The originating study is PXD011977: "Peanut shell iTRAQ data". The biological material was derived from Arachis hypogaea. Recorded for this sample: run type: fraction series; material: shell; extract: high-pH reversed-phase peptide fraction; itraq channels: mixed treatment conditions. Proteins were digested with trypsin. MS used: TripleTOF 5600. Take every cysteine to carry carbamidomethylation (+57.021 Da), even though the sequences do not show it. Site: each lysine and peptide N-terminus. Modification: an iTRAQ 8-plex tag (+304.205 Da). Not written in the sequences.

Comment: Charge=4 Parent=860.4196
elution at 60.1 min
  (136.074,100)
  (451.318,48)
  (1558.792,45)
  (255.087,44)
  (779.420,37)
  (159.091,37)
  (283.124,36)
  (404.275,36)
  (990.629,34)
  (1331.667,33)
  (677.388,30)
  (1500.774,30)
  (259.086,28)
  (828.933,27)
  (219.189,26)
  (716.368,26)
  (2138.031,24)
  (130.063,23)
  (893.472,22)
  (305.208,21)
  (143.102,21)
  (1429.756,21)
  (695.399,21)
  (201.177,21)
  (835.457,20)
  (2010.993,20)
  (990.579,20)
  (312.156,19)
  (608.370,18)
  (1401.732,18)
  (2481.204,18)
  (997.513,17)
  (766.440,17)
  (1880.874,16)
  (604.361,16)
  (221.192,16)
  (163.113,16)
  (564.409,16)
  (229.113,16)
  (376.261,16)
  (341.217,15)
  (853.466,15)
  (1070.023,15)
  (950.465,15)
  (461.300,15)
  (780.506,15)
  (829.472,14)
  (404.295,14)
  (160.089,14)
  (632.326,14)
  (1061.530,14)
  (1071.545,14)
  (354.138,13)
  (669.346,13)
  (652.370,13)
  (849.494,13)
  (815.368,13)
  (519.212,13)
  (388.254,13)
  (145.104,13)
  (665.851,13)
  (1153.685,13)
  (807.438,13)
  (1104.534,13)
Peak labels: 404.28 [b1 +V]; 461.30 [b2 +G]; 608.37 [b3 +F]; 695.40 [b4 +S]; 766.44 [b5 +A]; 853.47 [b6 +S]; 997.51 [b8 +SG]; 677.39 [b4-H2O]; 835.46 [b6-H2O]; 136.07 [immonium Y]; 159.09 [immonium W]; 305.21 [whole tag]
Match: VGFSASSGNQYQSHSVLSWSFYSGLYYI (prob. 90%)
Modifications: only the fixed ones
Elemental formula: C153[13C]7H224N37[15N]O47
Theoretical neutral mass: 3437.6511 Da
Precursor mass error: -0.5 ppm
Matched intensity: 25%
Bond coverage: 7 of 27
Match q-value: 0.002
Protein: Alpha-methyl-mannoside-specific lectin (Ahy_B09g098980, A0A444XTG3)
Position in protein: 232-259
Precursor neutral mass: 3437.649 Da